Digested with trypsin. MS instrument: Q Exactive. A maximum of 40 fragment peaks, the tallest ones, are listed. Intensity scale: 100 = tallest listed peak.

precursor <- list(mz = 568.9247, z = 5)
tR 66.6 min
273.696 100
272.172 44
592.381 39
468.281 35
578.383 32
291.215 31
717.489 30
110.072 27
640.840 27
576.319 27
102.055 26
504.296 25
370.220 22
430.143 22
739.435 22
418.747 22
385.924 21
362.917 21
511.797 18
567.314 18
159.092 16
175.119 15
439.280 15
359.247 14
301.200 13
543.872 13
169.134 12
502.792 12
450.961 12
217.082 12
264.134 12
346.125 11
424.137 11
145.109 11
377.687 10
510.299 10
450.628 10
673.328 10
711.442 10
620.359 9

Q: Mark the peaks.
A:
mz,ion
102.055,imm E
145.109,cleaved tag
217.082,int(SE)
273.696,y2-NH3 2+
291.215,y1
346.125,int(SEE)
359.247,y4 2+
362.917,y6 3+
370.220,b6 2+
418.747,b7 2+
468.281,b8 2+
502.792,b9-H2O 2+
511.797,b9 2+
543.872,y6 2+
567.314,b10-H2O 2+
576.319,b10 2+
578.383,y7-H3PO4 2+
640.840,b11 2+
711.442,a6
717.489,y4
739.435,b6

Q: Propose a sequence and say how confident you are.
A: {"(+144.10)-ARPAQAPVSEELPPS(+79.97)PK(+144.10)PGK(+144.10)K(+144.10)": 0.98}

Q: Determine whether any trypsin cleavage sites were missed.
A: Yes, 1; the enzyme did not cut after K20.

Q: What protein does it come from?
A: WASH complex subunit 2 (Washc2, Q6PGL7), residues 374 to 394.

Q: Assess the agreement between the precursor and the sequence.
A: That is an error of +2.2 ppm, since the calculated m/z is 568.9234.